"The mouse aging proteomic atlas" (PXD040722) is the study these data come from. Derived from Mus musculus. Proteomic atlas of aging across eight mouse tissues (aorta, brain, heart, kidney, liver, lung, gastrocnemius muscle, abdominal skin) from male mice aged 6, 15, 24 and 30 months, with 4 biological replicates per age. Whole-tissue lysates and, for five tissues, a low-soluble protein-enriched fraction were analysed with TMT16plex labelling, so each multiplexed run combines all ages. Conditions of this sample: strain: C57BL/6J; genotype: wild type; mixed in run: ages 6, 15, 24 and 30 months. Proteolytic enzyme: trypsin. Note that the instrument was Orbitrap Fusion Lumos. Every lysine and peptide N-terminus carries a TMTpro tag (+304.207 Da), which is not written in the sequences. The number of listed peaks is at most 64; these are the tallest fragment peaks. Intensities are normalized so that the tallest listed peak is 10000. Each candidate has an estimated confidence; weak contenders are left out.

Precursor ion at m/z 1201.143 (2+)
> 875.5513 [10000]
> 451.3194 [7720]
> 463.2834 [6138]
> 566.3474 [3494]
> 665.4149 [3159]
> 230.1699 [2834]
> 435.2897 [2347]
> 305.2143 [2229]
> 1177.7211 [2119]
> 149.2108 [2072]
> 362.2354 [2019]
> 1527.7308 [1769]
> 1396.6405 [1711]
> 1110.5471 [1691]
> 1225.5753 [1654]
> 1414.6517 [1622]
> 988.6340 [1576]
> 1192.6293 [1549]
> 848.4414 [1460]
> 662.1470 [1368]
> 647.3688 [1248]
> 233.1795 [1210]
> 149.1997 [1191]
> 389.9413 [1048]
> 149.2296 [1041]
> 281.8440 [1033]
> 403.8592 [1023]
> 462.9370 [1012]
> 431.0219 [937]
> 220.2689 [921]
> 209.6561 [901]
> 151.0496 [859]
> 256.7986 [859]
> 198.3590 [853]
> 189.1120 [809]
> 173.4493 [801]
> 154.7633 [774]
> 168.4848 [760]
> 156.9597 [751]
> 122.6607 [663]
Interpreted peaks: y(1)+ +K = 451.3194 | y(2)+ +D = 566.3474 | y(3)+ +V = 665.4149 | y(5)+ +PL = 875.5513 | y(6)+ +L = 988.6340 | b(1)+ +G = 362.2354 | b(2)+ +T = 463.2834 | b(4)+ +PS = 647.3688 | b(7)+ +SGG = 848.4414 | b(9)+ +FD = 1110.5471 | b(10)+ +D = 1225.5753 | a(2)+ = 435.2897 | p-NH3++ = 1192.6293 | whole tag = 305.2143
Putative peptide: GTPSSGGFDDSTLPLVDK
Confidence: 0.99
Close rivals: none in contention
Formula: C93[13C]14H171N21[15N]4O36
Calculated monoisotopic mass: 2400.2670 Da
Backbone bonds with an ion: 11 of 17
From protein: Splicing regulator ARVCF (Arvcf, P98203)
Position in protein: 861-878
Organism: Mus musculus
Observed mass: 2400.271 Da
Stretches of unproven order: P3-S4, S5-G7, F8-D9, S11-T12, P14-L15